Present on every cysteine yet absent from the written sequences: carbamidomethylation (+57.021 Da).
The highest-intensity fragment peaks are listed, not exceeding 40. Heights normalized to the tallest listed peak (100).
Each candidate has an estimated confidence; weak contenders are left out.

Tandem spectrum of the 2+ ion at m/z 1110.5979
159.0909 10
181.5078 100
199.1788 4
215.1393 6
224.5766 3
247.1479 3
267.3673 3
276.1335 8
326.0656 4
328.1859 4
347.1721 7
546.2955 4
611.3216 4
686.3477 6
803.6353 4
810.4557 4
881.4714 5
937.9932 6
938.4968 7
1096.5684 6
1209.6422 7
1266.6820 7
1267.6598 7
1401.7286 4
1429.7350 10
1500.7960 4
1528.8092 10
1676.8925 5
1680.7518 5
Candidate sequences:
#1 LRDPEVVASELGYVFQAITL, probable, 90%
Modifications: none | Error: -1.1 ppm | Protein match: Uroporphyrinogen decarboxylase (UROD, P06132) | Location: 121-140 | Taxon: Homo sapiens | Cleavage: one end was not made by the enzyme | Stretches of unproven order: L1-E5, V6-E10, F15-A17, I18-L20
Assigned peaks: 215.1393 [y2-H2O] | 328.1859 [EVV internal] | 347.1721 [FQA internal] | 611.3216 [b5] | 937.9932 [b17++] | 938.4968 [b17++ isotope] | 1096.5684 [b10] | 1209.6422 [b11] | 1266.6820 [b12] | 1429.7350 [b13] | 1528.8092 [b14]

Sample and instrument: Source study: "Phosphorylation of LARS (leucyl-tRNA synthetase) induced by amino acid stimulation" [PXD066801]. The sample is from Homo sapiens. Recorded for this sample: strain: HEK293T; material: cells; genotype: overexpression of FLAG-tagged LARS; extract: anti-FLAG affinity purification, in-gel digest of LARS band. Peptides were generated by digestion with trypsin. The peptides were measured on Orbitrap Eclipse.